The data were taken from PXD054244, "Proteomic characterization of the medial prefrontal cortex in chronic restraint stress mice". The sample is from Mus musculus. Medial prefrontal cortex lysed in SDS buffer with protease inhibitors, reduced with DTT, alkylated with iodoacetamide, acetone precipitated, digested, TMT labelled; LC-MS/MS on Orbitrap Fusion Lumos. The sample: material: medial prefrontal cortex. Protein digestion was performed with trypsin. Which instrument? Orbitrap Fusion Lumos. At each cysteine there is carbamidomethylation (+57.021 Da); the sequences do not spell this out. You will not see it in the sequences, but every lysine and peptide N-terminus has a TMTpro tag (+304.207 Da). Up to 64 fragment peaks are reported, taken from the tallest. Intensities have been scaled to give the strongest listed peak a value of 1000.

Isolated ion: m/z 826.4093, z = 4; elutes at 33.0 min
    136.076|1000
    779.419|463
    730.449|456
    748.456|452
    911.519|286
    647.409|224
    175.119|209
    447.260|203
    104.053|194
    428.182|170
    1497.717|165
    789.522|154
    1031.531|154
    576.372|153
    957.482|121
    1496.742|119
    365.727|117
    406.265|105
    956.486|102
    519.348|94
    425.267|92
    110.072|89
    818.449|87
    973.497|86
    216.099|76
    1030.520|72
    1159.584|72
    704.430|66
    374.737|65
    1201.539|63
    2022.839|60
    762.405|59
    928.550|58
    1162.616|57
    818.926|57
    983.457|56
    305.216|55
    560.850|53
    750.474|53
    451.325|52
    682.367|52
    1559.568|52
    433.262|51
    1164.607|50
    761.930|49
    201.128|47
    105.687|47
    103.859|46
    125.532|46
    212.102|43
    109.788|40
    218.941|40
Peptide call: TIGATYMAASGLNTAQCQEGGHPQEHLR
Assignment confidence: 90%
Other possibilities: nothing close
Calculated monoisotopic mass: 3301.5893 Da; Precursor mass error: +5.7 ppm; Cleavages seen: 12 of 27; Neutral mass: 3301.608 Da
Peak labels:
104.053,Imm-M
110.072,Imm-H
136.076,Imm-Y
175.119,y1+
216.099,int(NT)
305.216,cleaved tag
406.265,b1+
425.267,y3+
519.348,b2+
576.372,b3+
647.409,b4+
682.367,y5+
730.449,b5-H2O+
748.456,b5+
779.419,y6+
911.519,b6+
956.486,y8-NH3+
957.482,y8-NH3+ isotope
973.497,y8+
1030.520,y9+